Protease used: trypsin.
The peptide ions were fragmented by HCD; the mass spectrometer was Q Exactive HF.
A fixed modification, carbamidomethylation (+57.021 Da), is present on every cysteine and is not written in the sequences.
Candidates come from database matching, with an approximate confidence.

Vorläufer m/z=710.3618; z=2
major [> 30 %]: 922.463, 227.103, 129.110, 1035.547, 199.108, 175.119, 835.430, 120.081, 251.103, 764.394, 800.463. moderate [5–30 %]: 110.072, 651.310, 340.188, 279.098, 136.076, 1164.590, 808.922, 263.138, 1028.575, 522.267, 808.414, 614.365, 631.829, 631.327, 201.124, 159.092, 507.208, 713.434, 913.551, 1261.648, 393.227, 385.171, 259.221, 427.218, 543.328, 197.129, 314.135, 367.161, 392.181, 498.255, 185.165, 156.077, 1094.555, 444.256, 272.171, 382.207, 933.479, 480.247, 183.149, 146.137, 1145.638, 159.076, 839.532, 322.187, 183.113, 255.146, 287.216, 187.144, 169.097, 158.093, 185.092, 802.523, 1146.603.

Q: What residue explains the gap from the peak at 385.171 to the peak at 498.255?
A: The two peaks differ by 113.084; this matches leucine or isoleucine (L/I), residue mass 113.084.

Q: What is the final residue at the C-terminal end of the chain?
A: Arginine, i.e. R.

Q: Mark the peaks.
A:
  175.12 y1+
  322.19 y2+
  393.23 y3+
  522.27 y4+
  651.31 y5+
  764.39 y6+
  835.43 y7+
  922.46 y8+
  1035.55 y9+
  1164.59 y10+
  1261.65 y11+
  631.33 y11++
  159.08 b2+
  385.17 b4+
  498.26 b5+
  158.09 y1-NH3+
  367.16 b4-H2O+
  480.25 b5-H2O+
  314.14 SPE internal
  340.19 PEL internal
  427.22 SPEL internal
  120.08 imm F
  631.83 y11++ M+1

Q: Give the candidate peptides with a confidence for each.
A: ASPELSALEEAFR - 99%

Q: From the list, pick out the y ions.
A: y1, y2, y3, y4, y5, y6, y7, y8, y9, y10 and y11.